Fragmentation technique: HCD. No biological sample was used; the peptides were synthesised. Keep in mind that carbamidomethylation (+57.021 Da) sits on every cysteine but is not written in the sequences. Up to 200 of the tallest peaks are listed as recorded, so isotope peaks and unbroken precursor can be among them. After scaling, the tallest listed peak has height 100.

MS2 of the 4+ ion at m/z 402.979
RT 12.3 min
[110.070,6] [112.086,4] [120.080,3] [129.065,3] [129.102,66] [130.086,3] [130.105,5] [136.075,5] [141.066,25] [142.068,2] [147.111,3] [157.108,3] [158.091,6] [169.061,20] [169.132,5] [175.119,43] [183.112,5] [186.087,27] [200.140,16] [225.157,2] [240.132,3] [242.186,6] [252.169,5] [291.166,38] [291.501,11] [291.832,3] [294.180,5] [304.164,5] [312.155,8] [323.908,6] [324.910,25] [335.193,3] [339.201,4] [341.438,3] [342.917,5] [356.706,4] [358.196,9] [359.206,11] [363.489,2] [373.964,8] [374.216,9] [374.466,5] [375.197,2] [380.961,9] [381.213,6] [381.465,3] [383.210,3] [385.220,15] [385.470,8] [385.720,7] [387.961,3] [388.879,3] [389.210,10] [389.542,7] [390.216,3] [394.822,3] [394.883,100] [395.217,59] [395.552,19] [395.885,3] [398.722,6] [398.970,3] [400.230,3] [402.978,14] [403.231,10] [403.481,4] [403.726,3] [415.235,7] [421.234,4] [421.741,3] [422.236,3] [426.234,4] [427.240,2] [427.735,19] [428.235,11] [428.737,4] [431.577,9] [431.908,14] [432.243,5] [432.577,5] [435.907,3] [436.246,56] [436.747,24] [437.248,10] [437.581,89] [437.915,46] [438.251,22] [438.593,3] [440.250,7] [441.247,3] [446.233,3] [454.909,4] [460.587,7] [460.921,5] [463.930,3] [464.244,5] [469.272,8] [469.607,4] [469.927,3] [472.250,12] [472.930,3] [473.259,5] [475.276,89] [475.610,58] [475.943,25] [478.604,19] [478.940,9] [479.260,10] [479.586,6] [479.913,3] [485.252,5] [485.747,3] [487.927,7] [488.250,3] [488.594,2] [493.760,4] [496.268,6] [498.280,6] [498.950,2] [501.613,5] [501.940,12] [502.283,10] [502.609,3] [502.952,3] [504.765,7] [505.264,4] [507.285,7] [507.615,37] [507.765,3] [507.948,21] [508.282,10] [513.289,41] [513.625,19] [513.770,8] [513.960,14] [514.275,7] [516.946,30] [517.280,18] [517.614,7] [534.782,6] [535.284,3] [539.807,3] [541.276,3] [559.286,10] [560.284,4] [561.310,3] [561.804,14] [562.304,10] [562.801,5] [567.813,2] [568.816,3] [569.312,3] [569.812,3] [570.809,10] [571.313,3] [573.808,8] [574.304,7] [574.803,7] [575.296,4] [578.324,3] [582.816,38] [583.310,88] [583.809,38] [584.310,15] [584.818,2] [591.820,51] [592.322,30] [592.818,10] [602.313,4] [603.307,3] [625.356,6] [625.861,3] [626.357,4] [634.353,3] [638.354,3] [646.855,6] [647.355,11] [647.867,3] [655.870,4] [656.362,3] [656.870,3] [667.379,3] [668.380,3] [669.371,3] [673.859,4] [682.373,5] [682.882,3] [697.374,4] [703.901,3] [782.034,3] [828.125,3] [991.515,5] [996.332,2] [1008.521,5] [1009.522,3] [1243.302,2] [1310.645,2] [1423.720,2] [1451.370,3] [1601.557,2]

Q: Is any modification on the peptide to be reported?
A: No reportable modification.

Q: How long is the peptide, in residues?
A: 14 residues.

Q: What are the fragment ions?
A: 175.119 [y1 +R] | 304.164 [y2 +E] | 375.197 [y3 +A] | 472.250 [y4 +P] | 559.286 [y5 +S] | 358.196 [y6^2+ +R] | 436.246 [y7^2+ +R] | 291.166 [y7^3+] | 493.760 [y8^2+ +D] | 591.820 [y10^2+ +PV] | 394.883 [y10^3+] | 655.870 [y11^2+ +K] | 437.581 [y11^3+] | 475.276 [y12^3+ +L] | 356.706 [y12^4+] | 513.289 [y13^3+ +N] | 385.220 [y13^4+] | 186.087 [b2 +AN] | 157.108 [y1-H2O] | 541.276 [y5-H2O] | 697.374 [y6-H2O] | 427.735 [y7-NH3^2+] | 534.782 [y9-NH3^2+] | 582.816 [y10-H2O^2+] | 583.310 [y10-NH3^2+] | 647.355 [y11-NH3^2+] | 703.901 [y12-NH3^2+] | 169.061 [b2-NH3] | 158.091 [a2] | 398.722 [p-NH3^4+] | 402.978 [p^4+] | 242.186 [int LK] | 312.155 [int PVD] | 428.235 [int DRR] | 440.250 [int KPVD] | 112.086 [Imm-R-NH3] | 291.501 [y7^3+ isotope] | 291.832 [y7^3+ 2nd isotope] | 385.470 [y13^4+ isotope] | 385.720 [y13^4+ 2nd isotope] | 395.217 [y10^3+ isotope] | 395.552 [y10^3+ 2nd isotope] | 395.885 [y10^3+ 3rd isotope] | 398.970 [p-NH3^4+ isotope] | 403.231 [p^4+ isotope] | 403.481 [p^4+ 2nd isotope] | 436.747 [y7^2+ isotope] | 437.248 [y7^2+ 2nd isotope] | 437.915 [y11^3+ isotope] | 438.251 [y11^3+ 2nd isotope] | 475.610 [y12^3+ isotope] | 475.943 [y12^3+ 2nd isotope] | 513.625 [y13^3+ isotope] | 513.960 [y13^3+ 2nd isotope] | 535.284 [y9-NH3^2+ isotope] | 560.284 [y5 isotope] | 583.809 [y10-NH3^2+ isotope] | 584.310 [y10-NH3^2+ 2nd isotope] | 592.322 [y10^2+ isotope] | 592.818 [y10^2+ 2nd isotope]

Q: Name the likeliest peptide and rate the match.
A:
  ANLKPVDRRSPAER [0.99]